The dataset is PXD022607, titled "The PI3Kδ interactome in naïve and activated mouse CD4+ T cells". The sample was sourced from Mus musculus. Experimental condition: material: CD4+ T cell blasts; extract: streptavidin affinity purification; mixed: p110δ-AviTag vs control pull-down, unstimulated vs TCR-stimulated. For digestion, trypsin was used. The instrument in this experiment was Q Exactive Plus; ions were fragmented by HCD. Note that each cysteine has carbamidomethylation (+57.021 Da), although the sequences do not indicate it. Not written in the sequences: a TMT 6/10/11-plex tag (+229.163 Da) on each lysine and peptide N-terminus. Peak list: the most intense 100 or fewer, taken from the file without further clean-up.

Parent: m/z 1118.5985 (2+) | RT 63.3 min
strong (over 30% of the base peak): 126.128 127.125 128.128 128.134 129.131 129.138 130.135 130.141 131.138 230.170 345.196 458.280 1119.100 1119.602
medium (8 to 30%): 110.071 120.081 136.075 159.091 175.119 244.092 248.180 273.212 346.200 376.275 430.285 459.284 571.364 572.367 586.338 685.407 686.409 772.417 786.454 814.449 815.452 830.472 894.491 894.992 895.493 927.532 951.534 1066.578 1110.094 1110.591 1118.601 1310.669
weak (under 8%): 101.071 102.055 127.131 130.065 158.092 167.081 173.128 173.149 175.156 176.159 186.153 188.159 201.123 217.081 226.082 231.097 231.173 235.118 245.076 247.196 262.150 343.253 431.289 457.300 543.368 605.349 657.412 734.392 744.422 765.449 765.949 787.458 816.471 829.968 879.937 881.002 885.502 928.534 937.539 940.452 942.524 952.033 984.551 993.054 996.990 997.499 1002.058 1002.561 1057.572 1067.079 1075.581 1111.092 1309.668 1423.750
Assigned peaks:
128.13	tag reporter
128.13	tag reporter
230.17	intact tag
131.14	tag reporter
127.13	tag reporter
129.13	tag reporter
345.20	b1
130.14	tag reporter
126.13	tag reporter
129.14	tag reporter
130.14	tag reporter
458.28	b2
814.45	b5
571.36	b3
1110.59	precursor-NH3(2+) 13C
430.29	a2
685.41	b4
1110.09	precursor-NH3(2+)
815.45	b5 13C
346.20	b1 13C
459.28	b2 13C
894.49	b12(2+)
572.37	b3 13C
686.41	b4 13C
1118.60	precursor(2+)
786.45	a5
927.53	b6
1310.67	y10 13C
928.53	b6 13C
231.17	intact tag 13C
1309.67	y10
127.13	tag reporter
984.55	b7
1057.57	b15-NH3(2+)
543.37	a3
657.41	a4
765.95	b10(2+) 13C
765.45	b10(2+)
102.06	Imm-E
829.97	b11(2+)
1111.09	precursor-NH3(2+) 13C2
217.08	y2-H2O
942.52	b13-NH3(2+)
787.46	a5 13C
431.29	a2 13C
Matches:
#1 DLLNELGSTKEELTES [very strong]
Mods: only the fixed ones; Molecular formula: C90[13C]8H164N20[15N]2O36; Precursor mass error: -2.8 ppm; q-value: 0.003; Organism: Mus musculus; Residues whose order the peaks leave open: S8-K10, L13-S16